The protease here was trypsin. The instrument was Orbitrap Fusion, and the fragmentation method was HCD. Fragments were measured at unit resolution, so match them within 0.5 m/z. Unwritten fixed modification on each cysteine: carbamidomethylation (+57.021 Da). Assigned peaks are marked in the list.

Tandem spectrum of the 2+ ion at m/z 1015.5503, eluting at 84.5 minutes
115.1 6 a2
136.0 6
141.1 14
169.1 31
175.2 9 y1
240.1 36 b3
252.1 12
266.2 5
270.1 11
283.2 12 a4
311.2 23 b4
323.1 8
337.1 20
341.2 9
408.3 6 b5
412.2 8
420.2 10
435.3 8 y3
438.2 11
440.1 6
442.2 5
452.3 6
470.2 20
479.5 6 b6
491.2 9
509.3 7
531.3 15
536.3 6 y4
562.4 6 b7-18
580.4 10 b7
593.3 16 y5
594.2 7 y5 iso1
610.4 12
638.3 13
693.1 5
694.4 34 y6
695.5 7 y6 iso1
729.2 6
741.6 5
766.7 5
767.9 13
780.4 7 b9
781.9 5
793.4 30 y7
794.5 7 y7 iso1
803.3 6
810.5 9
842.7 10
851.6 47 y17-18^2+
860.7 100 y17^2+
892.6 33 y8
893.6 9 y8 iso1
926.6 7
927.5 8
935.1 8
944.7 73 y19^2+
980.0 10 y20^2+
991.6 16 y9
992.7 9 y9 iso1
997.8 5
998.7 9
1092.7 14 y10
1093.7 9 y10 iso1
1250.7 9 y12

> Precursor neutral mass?
2029.086 Da; that is (m/z − 1.00728) times 2.

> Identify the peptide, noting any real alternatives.
AAPAPATAEGTTVVVTGTLFR [99%]

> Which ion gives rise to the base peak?
The peak at m/z 860.7 is y17^2+: the last 17 residues (PATAEGTTVVVTGTLFR), charge 2+.

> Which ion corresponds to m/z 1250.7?
mz=1250.7; ion=y12; description=the last 12 residues (GTTVVVTGTLFR), charge 1+